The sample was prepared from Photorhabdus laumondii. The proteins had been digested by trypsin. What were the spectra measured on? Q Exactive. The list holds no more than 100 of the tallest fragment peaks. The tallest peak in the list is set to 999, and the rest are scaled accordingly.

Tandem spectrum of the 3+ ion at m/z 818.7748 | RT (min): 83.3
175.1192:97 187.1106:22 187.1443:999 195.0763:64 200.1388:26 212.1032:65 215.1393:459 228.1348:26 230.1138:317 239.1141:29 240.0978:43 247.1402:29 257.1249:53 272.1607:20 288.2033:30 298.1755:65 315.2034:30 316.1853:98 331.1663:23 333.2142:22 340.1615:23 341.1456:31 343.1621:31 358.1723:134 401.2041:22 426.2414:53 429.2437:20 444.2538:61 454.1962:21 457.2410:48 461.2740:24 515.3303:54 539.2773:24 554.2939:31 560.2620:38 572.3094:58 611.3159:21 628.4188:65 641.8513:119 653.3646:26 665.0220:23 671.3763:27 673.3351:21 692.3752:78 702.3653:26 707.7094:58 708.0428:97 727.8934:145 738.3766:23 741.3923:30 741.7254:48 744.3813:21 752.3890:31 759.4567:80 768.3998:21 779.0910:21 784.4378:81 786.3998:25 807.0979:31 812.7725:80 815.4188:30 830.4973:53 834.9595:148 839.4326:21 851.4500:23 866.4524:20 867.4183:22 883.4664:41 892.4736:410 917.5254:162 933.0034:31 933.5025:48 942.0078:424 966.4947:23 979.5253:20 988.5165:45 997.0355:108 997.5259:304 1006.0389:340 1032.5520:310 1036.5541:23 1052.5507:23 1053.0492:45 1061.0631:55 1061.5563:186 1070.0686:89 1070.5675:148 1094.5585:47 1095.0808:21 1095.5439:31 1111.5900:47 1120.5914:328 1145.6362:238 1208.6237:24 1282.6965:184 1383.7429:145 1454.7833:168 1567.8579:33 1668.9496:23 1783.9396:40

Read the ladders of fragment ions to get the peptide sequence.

The precursor ion at m/z 818.7748 carries charge 3+, so its neutral mass is 2453.303 Da.

y-ion series, C-terminus onward, starting at 19.018 (water plus a proton):
y1 175.1192: +156.1014 = R
y2 288.2033: +113.0841 = L/I
y4 515.3303: +227.1270 = perhaps A + R, or L/I + N, or Q + V (order unknown)
y5 628.4188: +113.0885 = L/I
y6 759.4567: +131.0379 = M
y7 830.4973: +71.0406 = A
y8 917.5254: +87.0281 = S
y9 1032.5520: +115.0266 = D
y10 1145.6362: +113.0842 = L/I
y11 1282.6965: +137.0603 = H
y12 1383.7429: +101.0464 = T
y13 1454.7833: +71.0404 = A
y14 1567.8579: +113.0746 = L/I
y16 1783.9396: +216.0817 = perhaps D + T, or E + S (order unknown)
Last y ion to MH+: 670.37 = a stretch of undetermined residues

Here is the b series, read from the N-terminus and starting from a proton (1.007):
b2 215.1393: +214.1320 = perhaps L/I + T (order unknown)
b3 316.1853: +101.0460 = T
b5 572.3094: +256.1241 = a mass that would fit Q + Q
b6 671.3763: +99.0669 = V
b7 786.3998: +115.0235 = D

From b 786.3998, y 1567.8579 and the neutral mass: 101.06 = T

Reading, N- to C-terminus: [214.1320 Da]T[256.1241 Da]VDTLATHLDSAML[227.1270 Da]LR (unresolved stretches are given as masses). L is written for L/I.

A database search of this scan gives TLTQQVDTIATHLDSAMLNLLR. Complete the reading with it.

214.1320: TL, 214.132 by calculation
256.1241: QQ, 256.117 by calculation
227.1270: NL, 227.127 by calculation
Whole peptide: calculated 2453.295 Da, measured 2453.303.

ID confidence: 99%
Explained peaks: 175.1192 y1, 187.1443 a2, 200.1388 int QV-CO, 212.1032 int TQ-H2O, 215.1393 b2, 228.1348 int QV, 230.1138 int TQ, 239.1141 int TH, 257.1249 int QQ, 288.2033 y2, 298.1755 b3-H2O, 316.1853 b3, 340.1615 int TQQ-H2O, 343.1621 int QVD, 358.1723 int TQQ, 401.2041 int DTIA, 457.2410 int TQQV, 515.3303 y4, 554.2939 b5-H2O, 572.3094 b5, 628.4188 y5, 641.8513 y11++, 653.3646 b6-H2O, 671.3763 b6, 692.3752 y12++, 727.8934 y13++, 759.4567 y6, 784.4378 y14++, 786.3998 b7, 812.7725 parent-H2O+++, 830.4973 y7, 834.9595 y15++, 839.4326 b16-H2O++, 883.4664 y16-H2O++, 892.4736 y16++, 917.5254 y8, 933.0034 y17-H2O++, 933.5025 y17-NH3++, 942.0078 y17++, 997.0355 y18-H2O++, 997.5259 y18-NH3++, 1006.0389 y18++, 1032.5520 y9, 1061.0631 y19-H2O++, 1061.5563 y19-NH3++, 1070.0686 y19++, 1070.5675 y19++ iso1, 1111.5900 y20-H2O++, 1120.5914 y20++, 1145.6362 y10, 1282.6965 y11, 1383.7429 y12, 1454.7833 y13, 1567.8579 y14, 1783.9396 y16